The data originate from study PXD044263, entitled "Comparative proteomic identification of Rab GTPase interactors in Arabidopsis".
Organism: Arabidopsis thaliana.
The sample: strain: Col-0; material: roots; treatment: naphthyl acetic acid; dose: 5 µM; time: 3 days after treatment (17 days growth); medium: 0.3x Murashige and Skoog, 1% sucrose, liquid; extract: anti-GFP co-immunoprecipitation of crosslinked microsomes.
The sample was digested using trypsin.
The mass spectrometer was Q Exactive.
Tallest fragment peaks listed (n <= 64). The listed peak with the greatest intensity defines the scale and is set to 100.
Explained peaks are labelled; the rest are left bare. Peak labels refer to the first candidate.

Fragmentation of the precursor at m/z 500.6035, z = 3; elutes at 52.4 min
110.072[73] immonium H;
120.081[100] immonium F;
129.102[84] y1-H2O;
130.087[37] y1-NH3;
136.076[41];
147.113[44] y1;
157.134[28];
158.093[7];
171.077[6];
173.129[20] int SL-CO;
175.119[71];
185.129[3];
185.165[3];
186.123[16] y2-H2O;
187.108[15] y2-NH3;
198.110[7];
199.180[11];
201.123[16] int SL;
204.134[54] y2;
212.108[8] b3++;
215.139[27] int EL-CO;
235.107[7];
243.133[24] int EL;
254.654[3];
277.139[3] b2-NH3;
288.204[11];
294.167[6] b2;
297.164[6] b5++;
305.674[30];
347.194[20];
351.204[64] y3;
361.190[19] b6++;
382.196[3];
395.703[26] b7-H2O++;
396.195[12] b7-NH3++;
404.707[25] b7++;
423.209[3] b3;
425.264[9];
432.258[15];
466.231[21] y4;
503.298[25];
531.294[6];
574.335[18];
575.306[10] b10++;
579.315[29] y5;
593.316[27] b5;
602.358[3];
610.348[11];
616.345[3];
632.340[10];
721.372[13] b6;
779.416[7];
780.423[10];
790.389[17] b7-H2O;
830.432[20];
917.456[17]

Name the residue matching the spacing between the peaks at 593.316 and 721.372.
The gap is 128.056, which matches glutamine (Q), residue mass 128.059.

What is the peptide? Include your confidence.
HRELGQSLLDFGK (99%)